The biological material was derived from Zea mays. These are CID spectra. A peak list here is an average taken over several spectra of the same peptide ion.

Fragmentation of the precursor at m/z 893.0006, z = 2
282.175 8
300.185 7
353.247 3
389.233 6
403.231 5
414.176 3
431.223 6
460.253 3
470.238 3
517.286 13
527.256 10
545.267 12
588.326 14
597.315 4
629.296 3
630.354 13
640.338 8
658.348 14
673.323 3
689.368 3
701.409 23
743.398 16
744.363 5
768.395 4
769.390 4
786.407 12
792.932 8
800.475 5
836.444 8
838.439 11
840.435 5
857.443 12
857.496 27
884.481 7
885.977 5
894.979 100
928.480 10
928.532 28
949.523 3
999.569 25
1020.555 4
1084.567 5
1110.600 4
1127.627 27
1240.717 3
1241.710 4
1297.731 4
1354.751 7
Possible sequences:
1) ISVMGGIQAAGVLAQIEK: 0.99
Chemical formula: C78H137N21O24S | Calculated mass: 1783.9866 Da | Intensity explained: 69% | Bonds covered: 15 of 17
Peak labels: 928.532 y9 | 1127.627 y11 | 857.496 y8 | 999.569 y10 | 701.409 y6 | 743.398 y15++ | 658.348 b7 | 588.326 y5 | 630.354 a7 | 517.286 y4 | 857.443 b9 | 545.267 b6 | 786.407 b8 | 527.256 b6-H2O | 928.480 b10 | 836.444 y17++ | 282.175 b3-H2O | 792.932 y16++ | 640.338 b7-H2O | 300.185 b3 | 884.481 prec-NH3++ | 1354.751 y14 | 431.223 b4 | 389.233 y3 | 800.475 y7 | 403.231 a4 | 1084.567 b12 | 1297.731 y13 | 768.395 b8-H2O | 1110.600 y11-NH3 | 1241.710 y12 isotope | 470.238 b5-H2O | 1240.717 y12